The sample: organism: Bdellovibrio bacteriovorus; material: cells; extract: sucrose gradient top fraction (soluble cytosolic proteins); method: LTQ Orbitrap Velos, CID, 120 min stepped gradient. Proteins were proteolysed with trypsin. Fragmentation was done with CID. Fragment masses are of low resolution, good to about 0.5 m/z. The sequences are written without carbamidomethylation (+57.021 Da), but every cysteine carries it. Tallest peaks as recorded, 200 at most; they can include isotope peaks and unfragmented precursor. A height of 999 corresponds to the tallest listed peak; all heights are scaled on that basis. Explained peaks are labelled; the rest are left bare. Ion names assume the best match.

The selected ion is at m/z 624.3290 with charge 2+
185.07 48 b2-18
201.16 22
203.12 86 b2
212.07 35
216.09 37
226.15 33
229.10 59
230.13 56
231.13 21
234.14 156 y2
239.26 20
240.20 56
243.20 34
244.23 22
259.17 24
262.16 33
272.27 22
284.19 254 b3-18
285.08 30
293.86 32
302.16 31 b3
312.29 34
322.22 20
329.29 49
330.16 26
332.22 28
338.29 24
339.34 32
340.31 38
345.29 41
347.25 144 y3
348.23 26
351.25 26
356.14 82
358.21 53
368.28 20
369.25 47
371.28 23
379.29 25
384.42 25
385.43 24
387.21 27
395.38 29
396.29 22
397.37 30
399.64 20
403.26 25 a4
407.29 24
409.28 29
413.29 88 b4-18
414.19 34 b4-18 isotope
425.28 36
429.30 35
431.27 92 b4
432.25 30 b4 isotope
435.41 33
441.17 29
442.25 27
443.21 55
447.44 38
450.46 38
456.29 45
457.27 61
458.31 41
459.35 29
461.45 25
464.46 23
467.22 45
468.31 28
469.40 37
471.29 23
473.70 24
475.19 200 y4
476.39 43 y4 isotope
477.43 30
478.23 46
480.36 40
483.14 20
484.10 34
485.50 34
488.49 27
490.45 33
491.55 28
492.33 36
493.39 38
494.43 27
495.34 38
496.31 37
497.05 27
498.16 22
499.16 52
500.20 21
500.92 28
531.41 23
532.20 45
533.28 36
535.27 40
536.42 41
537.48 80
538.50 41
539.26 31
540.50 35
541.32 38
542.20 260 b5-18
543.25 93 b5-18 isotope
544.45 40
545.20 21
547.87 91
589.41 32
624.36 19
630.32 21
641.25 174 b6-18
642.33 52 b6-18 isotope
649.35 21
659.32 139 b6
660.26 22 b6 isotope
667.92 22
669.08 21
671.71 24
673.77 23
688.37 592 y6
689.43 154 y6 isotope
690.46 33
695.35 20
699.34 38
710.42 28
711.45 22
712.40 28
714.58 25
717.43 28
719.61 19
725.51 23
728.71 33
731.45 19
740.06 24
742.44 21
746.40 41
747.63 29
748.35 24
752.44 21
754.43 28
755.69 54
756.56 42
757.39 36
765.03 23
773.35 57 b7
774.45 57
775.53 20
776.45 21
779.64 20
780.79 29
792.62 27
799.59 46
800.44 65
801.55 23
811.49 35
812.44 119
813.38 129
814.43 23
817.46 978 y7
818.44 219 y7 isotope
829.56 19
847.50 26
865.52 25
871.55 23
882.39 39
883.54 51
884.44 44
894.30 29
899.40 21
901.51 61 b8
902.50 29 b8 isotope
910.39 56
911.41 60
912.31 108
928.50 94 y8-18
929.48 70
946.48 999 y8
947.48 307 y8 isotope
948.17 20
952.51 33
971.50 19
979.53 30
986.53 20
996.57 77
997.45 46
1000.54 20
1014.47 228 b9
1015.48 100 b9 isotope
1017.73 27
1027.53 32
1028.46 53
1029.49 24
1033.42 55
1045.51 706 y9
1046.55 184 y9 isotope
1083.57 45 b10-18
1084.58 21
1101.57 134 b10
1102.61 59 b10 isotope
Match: TTVEEVNQLSK
Estimated confidence: very strong
Competing matches: none
Calculated mass: 1246.6405 Da
Backbone bonds with an ion: 9 of 10
Stretches of unproven order: none